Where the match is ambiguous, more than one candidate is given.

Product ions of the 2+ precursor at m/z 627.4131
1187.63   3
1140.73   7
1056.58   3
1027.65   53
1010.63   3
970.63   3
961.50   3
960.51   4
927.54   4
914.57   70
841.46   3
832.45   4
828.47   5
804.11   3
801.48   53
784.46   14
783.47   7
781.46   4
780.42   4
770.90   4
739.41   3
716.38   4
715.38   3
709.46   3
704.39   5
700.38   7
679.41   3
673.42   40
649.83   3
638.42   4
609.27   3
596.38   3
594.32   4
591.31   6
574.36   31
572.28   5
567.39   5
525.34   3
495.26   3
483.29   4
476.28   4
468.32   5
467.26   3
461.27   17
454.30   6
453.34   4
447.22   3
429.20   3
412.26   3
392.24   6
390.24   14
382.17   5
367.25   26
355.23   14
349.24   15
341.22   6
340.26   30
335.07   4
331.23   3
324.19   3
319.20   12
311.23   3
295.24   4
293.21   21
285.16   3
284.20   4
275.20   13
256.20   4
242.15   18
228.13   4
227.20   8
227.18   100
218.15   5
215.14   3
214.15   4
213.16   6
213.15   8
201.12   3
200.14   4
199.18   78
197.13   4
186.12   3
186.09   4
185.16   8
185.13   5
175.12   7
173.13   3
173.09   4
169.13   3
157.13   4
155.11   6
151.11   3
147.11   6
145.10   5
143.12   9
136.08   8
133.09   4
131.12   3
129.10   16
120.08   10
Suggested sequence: ILILQVLAATAK, near certain
Modified residues: none; Elemental formula: C59H108N14O15; Calculated monoisotopic mass: 1252.8119 Da; Error: -0.2 ppm; Matched intensity: 67%; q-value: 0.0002; Precursor neutral mass: 1252.812 Da; Residues the ladder does not order: none
Assigned peaks: 147.11: y1; 218.15: y2; 319.20: y3; 390.24: y4; 461.27: y5; 574.36: y6; 673.42: y7; 801.48: y8; 914.57: y9; 1027.65: y10; 1140.73: y11; 227.18: b2; 340.26: b3; 453.34: b4; 129.10: y1-H2O; 200.14: y2-H2O; 201.12: y2-NH3; 783.47: y8-H2O; 784.46: y8-NH3; 392.24: y8-H2O²⁺; 1010.63: y10-NH3; 199.18: a2; 157.13: int. LA-CO; 185.13: int. LA; 185.16: int. VL-CO; 213.16: int. VL; 214.15: int. LQ-CO; 228.13: int. QV; 242.15: int. LQ; 284.20: int. VLA; 341.22: int. LQV; 355.23: int. ILQ; 412.26: int. QVLA; 454.30: int. ILQV; 468.32: int. LILQ
Another precursor seems to contribute: TATFSIAILQQIDTSIR [z=3] - 173.09: b2; 175.12: y1; 476.28: y4; 591.31: y5; 704.39: y6; 832.45: y7; 960.51: y8

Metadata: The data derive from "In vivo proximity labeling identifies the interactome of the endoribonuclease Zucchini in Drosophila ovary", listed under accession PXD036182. Source organism: Drosophila melanogaster. Conditions of this sample: material: ovary; genotype: transgenic Zucchini-TurboID; treatment: bait: Zucchini-TurboID; extract: streptavidin-enriched biotinylated peptides. Digestion of the proteins employed trypsin. Instrument: Orbitrap Eclipse; fragmentation: HCD.